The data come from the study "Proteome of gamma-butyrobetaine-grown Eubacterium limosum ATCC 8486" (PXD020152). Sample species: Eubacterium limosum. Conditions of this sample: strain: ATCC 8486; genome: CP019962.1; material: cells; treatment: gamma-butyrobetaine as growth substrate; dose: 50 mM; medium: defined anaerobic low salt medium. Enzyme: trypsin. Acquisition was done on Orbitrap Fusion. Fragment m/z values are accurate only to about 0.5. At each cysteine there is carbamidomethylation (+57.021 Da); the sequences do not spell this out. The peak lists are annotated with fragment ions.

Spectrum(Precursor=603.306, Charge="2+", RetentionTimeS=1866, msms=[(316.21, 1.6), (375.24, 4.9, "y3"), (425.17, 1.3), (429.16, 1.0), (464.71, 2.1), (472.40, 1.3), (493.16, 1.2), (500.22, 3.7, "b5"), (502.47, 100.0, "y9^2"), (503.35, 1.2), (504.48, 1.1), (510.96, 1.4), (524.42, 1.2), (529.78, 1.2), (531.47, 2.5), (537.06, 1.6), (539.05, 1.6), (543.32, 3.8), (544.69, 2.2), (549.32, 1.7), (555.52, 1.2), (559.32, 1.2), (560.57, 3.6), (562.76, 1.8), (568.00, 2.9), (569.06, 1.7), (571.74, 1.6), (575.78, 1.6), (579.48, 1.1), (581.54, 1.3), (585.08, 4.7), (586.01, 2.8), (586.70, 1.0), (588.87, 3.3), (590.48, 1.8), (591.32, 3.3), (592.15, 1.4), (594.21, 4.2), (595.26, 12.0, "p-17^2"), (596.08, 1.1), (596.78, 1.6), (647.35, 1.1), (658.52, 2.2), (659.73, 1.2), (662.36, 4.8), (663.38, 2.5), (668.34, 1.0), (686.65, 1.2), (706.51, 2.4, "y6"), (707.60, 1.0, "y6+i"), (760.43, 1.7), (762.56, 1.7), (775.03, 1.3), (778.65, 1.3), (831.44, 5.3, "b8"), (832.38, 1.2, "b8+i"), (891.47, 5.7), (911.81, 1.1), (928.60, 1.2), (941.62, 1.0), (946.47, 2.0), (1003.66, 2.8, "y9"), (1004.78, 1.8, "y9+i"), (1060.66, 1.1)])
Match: SDPEAFIADIK
Chance of being right: 0.99
Modified residues: none
Monoisotopic mass: 1204.5976 Da
Share of listed intensity explained: 57%
Bonds covered: 3 of 10
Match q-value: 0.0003
Observed mass: 1204.597 Da